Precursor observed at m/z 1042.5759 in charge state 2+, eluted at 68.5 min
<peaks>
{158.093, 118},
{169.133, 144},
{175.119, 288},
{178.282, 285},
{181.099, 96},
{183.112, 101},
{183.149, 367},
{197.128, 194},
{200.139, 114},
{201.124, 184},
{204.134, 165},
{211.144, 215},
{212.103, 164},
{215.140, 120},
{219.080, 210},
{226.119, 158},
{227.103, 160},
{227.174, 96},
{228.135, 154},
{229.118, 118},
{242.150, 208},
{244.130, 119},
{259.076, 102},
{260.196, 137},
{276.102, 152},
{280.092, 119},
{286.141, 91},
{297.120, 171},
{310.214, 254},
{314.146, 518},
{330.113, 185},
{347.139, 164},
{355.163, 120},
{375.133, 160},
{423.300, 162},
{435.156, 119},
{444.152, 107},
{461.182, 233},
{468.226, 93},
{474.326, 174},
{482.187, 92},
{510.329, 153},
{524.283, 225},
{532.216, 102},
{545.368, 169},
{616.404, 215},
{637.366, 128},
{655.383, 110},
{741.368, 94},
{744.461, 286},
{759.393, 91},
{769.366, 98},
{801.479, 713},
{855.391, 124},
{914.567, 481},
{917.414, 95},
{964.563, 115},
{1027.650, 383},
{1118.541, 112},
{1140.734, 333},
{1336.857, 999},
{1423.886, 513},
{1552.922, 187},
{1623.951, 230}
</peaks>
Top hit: NAQM[Oxidation]AESPVLLLGGAAATLLK
Match probability: 99%
Formula: C91H158N24O29S
Calculated monoisotopic mass: 2083.1347 Da
Mass error: +1.2 ppm
Bond coverage: 14 of 20
Residues whose order the peaks leave open: N1-Q3, P8-V9, G14-A15, T18-L19, L20-K21
Ion assignments:
<peaks>
{158.093, 118} [a2+],
{169.133, 144} [int. PV-CO],
{175.119, 288} [n/a],
{178.282, 285} [n/a],
{181.099, 96} [n/a],
{183.112, 101} [n/a],
{183.149, 367} [n/a],
{197.128, 194} [int. PV],
{200.139, 114} [n/a],
{201.124, 184} [n/a],
{204.134, 165} [n/a],
{211.144, 215} [n/a],
{212.103, 164} [n/a],
{215.140, 120} [int. TL],
{219.080, 210} [int. M[Oxidation]A],
{226.119, 158} [int. AAT-H2O],
{227.103, 160} [n/a],
{227.174, 96} [int. LL],
{228.135, 154} [int. LGG],
{229.118, 118} [n/a],
{242.150, 208} [n/a],
{244.130, 119} [int. AAT],
{259.076, 102} [n/a],
{260.196, 137} [y2+],
{276.102, 152} [int. QM[Oxidation]],
{280.092, 119} [n/a],
{286.141, 91} [n/a],
{297.120, 171} [b3-NH3+],
{310.214, 254} [int. PVL],
{314.146, 518} [b3+],
{330.113, 185} [n/a],
{347.139, 164} [int. AQM[Oxidation]],
{355.163, 120} [n/a],
{375.133, 160} [n/a],
{423.300, 162} [n/a],
{435.156, 119} [int. M[Oxidation]AES],
{444.152, 107} [b4-NH3+],
{461.182, 233} [b4+],
{468.226, 93} [n/a],
{474.326, 174} [y4+],
{482.187, 92} [n/a],
{510.329, 153} [n/a],
{524.283, 225} [n/a],
{532.216, 102} [b5+],
{545.368, 169} [y5+],
{616.404, 215} [y6+],
{637.366, 128} [n/a],
{655.383, 110} [n/a],
{741.368, 94} [n/a],
{744.461, 286} [y8+],
{759.393, 91} [n/a],
{769.366, 98} [n/a],
{801.479, 713} [y9+],
{855.391, 124} [n/a],
{914.567, 481} [y10+],
{917.414, 95} [n/a],
{964.563, 115} [n/a],
{1027.650, 383} [y11+],
{1118.541, 112} [n/a],
{1140.734, 333} [y12+],
{1336.857, 999} [y14+],
{1423.886, 513} [y15+],
{1552.922, 187} [y16+],
{1623.951, 230} [y17+]
</peaks>

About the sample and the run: Proteins were proteolysed with trypsin. Acquisition was done on Orbitrap Fusion Lumos.